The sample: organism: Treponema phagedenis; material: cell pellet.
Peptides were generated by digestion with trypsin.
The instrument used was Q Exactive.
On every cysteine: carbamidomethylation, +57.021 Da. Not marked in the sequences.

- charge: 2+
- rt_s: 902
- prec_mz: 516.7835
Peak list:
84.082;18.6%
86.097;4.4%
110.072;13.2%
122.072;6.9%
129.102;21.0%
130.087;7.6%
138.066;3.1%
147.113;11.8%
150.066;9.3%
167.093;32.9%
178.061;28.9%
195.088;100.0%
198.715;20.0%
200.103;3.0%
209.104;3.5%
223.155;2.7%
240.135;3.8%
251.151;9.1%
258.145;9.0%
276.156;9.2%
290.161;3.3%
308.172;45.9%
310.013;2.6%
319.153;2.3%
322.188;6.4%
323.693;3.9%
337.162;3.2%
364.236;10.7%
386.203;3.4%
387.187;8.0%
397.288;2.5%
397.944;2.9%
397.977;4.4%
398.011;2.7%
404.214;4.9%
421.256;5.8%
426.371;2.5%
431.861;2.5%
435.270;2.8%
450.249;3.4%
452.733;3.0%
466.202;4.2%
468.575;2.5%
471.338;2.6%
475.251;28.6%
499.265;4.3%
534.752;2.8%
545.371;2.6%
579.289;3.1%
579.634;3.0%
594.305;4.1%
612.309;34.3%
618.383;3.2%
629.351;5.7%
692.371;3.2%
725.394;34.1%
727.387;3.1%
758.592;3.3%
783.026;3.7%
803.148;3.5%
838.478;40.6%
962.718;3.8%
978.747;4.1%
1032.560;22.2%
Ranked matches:
1) GHLLHAQEK, almost certain
PTMs: none | Chemical formula: C45H73N15O13 | Calculated mass: 1031.5512 Da | Explained intensity: 78% | Bond coverage: 7 of 8 | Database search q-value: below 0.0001 | Neutral mass: 1031.552 Da | Residues whose order the peaks leave open: G1-H2
Identified fragments: 147.113 (y(1)), 276.156 (y(2)), 404.214 (y(3)), 475.251 (y(4)), 612.309 (y(5)), 725.394 (y(6)), 838.478 (y(7)), 195.088 (b(2)), 308.172 (b(3)), 421.256 (b(4)), 629.351 (b(6)), 129.102 (y(1)-H2O), 130.087 (y(1)-NH3), 258.145 (y(2)-H2O), 386.203 (y(3)-H2O), 387.187 (y(3)-NH3), 594.305 (y(5)-H2O), 290.161 (b(3)-H2O), 167.093 (a(2)), 1032.560 (precursor), 200.103 (AQ internal), 209.104 (HA internal), 223.155 (HL-CO internal), 251.151 (HL internal), 322.188 (LHA internal), 337.162 (HAQ internal), 364.236 (HLL internal), 435.270 (LLHA internal), 450.249 (LHAQ internal), 466.202 (HAQE internal), 84.082 (imm(K-NH3)), 86.097 (imm(L/I)), 110.072 (imm(H))